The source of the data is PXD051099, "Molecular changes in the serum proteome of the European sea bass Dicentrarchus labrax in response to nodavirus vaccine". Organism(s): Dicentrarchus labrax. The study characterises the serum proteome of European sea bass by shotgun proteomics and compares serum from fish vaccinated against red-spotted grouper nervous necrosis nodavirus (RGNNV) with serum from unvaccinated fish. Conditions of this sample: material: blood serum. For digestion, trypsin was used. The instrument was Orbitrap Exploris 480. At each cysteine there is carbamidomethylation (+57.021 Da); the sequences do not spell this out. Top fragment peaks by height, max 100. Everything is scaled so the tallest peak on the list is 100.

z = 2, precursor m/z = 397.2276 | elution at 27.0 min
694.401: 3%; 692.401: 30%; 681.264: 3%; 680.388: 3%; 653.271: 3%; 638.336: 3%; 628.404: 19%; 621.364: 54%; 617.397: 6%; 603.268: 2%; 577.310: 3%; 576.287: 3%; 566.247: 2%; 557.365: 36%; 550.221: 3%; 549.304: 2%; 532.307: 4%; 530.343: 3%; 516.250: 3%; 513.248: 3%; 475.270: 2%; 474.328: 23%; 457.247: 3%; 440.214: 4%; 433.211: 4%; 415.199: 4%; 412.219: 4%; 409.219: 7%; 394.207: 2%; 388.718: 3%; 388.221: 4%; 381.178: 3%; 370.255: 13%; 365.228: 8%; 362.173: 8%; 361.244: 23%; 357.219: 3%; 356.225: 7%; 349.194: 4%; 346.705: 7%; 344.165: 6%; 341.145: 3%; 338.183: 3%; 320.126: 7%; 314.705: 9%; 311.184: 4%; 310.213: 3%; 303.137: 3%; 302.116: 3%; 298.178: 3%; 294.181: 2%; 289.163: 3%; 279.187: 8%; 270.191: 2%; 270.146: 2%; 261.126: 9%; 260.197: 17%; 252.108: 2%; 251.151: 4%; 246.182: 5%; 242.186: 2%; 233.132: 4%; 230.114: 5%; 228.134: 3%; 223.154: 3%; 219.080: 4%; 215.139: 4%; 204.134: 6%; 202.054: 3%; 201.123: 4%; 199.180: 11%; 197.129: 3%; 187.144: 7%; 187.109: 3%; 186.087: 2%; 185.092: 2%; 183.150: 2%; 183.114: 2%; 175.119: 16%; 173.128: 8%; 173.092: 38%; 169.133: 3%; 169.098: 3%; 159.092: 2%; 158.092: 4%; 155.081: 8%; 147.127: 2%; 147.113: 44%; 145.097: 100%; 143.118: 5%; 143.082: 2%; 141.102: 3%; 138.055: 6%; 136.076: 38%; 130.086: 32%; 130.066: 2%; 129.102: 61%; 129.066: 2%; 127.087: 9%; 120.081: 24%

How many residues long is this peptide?
Residue count: 7.

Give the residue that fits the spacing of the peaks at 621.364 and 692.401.
Gap 71.037: alanine (A), residue mass 71.037.

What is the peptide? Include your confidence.
1. TAM[Oxidation]ITLK: secure, 99%

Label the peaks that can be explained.
145.097 [a2]; 129.102 [y1-H2O]; 621.364 [y5]; 147.113 [y1]; 173.092 [b2]; 557.365 [y5-CH4SO]; 130.086 [y1-NH3]; 692.401 [y6]; 361.244 [y3]; 474.328 [y4]; 628.404 [y6-CH4SO]; 260.197 [y2]; 314.705 [y6-CH4SO++]; 261.126 [internal M[Oxidation]I]; 155.081 [b2-H2O]; 362.173 [internal M[Oxidation]IT]; 279.187 [y5-CH4SO++]; 365.228 [p-CH4SO++]; 187.144 [internal IT-CO]; 320.126 [b3]; 346.705 [y6++]; 344.165 [internal M[Oxidation]IT-H2O]; 233.132 [internal M[Oxidation]I-CO]; 433.211 [b4]; 219.080 [internal AM[Oxidation]]; 311.184 [y5++]; 215.139 [internal IT]; 415.199 [b4-H2O]; 388.221 [p-H2O++]; 388.718 [p-NH3++]; 302.116 [b3-H2O]; 197.129 [internal IT-H2O]; 516.250 [b5-H2O]; 242.186 [y2-H2O]

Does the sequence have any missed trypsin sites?
No, none.

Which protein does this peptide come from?
Vitellogenin domain-containing protein (pum2, A0A8C4GTF6), residues 2756 to 2762.

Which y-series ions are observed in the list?
y1, y2, y3, y4, y5 and y6.